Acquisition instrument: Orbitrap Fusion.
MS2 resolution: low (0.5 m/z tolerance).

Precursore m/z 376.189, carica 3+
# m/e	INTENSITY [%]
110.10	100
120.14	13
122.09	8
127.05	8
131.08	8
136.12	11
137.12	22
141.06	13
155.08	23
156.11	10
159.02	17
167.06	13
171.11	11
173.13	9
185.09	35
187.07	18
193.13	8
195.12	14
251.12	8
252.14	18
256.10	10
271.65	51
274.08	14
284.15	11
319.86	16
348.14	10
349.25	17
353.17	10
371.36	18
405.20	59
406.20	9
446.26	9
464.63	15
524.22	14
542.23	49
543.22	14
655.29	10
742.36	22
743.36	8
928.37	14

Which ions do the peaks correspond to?
- Imm-H, 110.10
- Imm-Y, 136.12
- y1-H2O, 167.06
- a2, 171.11
- y1, 185.09
- b3, 256.10
- y4 2+, 271.65
- b6-H2O 2+, 284.15
- y2, 348.14
- y3, 405.20
- y3 M+1, 406.20
- y8 2+, 464.63
- y4-H2O, 524.22
- y4, 542.23
- y4 M+1, 543.22
- y5, 655.29
- y6, 742.36
- y6 M+1, 743.36
- y8, 928.37

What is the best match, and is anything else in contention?
TPGESLHGYR(+10.01)
P(correct): 99%

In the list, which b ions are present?
b3.

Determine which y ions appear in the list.
y1, y2, y3, y4, y5, y6 and y8.